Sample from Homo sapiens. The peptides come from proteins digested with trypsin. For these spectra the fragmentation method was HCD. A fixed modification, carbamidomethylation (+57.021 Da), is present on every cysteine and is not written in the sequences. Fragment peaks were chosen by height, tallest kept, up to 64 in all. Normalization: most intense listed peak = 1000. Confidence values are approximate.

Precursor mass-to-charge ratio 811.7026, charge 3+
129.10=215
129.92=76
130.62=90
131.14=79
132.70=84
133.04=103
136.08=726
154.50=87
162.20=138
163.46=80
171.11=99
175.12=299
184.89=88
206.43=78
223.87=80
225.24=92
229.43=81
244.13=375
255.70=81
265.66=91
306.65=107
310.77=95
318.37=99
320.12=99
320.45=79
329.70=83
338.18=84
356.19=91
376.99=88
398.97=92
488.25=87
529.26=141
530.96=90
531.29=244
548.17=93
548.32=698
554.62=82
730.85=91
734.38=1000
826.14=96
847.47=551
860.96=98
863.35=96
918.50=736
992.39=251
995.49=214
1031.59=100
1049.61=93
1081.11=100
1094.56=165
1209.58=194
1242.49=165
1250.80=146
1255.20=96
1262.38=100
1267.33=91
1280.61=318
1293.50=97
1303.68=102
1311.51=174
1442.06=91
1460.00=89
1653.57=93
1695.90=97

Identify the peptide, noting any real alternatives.
VKEM[Oxidation]DDEEYSCIALGEPLYR
Match confidence: 0.99

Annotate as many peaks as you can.
133.04 -> imm. C(cam) | 136.08 -> imm. Y | 171.11 -> LG internal | 175.12 -> y1 | 338.18 -> y2 | 531.29 -> y4-NH3 | 548.32 -> y4 | 734.38 -> y6 | 847.47 -> y7 | 863.35 -> b7 | 918.50 -> y8 | 992.39 -> b8 | 1031.59 -> y9 | 1242.49 -> b10

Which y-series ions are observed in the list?
y1, y2, y4, y6, y7, y8 and y9.

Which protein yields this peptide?
PRKCA-binding protein (PICK1, Q9NRD5), residues 267 to 286.

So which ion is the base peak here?
m/z 734.38 is due to y6, that is, the last 6 residues (GEPLYR), charge 1+.

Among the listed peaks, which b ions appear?
b7, b8 and b10.